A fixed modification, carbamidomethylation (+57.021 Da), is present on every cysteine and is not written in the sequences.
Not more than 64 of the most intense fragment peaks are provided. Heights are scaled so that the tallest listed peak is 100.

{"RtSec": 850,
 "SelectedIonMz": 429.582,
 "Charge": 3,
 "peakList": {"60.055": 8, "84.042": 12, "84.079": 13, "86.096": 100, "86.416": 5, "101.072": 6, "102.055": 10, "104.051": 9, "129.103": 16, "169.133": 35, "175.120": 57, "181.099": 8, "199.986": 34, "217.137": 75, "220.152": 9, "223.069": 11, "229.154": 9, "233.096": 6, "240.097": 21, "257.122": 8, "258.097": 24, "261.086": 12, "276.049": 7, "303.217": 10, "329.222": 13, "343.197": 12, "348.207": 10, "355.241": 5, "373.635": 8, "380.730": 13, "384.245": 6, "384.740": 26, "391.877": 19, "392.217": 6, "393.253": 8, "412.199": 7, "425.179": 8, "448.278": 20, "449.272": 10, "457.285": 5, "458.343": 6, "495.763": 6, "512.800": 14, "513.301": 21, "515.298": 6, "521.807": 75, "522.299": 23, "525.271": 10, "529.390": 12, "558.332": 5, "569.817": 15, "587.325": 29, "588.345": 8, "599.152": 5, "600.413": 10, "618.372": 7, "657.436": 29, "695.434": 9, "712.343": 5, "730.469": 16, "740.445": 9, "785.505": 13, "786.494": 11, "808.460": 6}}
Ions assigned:
m/z 86.096: imm. L/I
m/z 521.807: y(9)^2+
m/z 217.137: a(2)
m/z 175.120: y(1)
m/z 587.325: y(10)^2+
m/z 657.436: y(6)
m/z 384.740: y(7)-NH3^2+
m/z 512.800: y(9)-H2O^2+
m/z 329.222: y(6)^2+
m/z 785.505: y(7)
m/z 529.390: y(4)
m/z 600.413: y(5)
m/z 348.207: y(9)^3+
m/z 303.217: y(2)
m/z 102.055: imm. E
m/z 104.051: imm. M
m/z 393.253: y(7)^2+
m/z 101.072: imm. Q
m/z 457.285: y(8)^2+
Rank 1: LMEQQGALLKR, 99%
Molecular formula: C55H99N17O16S | Explained intensity: 50% | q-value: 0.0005 | Precursor neutral mass: 1285.724 Da

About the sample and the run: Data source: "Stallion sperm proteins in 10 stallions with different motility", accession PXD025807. Sampled organism(s): Equus caballus. Sample details: material: spermatozoa; method: reversed-phase UHPLC, positive ESI, Q-TOF, auto MS/MS, label-free. Peptides were generated by digestion with trypsin. Fragmentation was carried out by CID.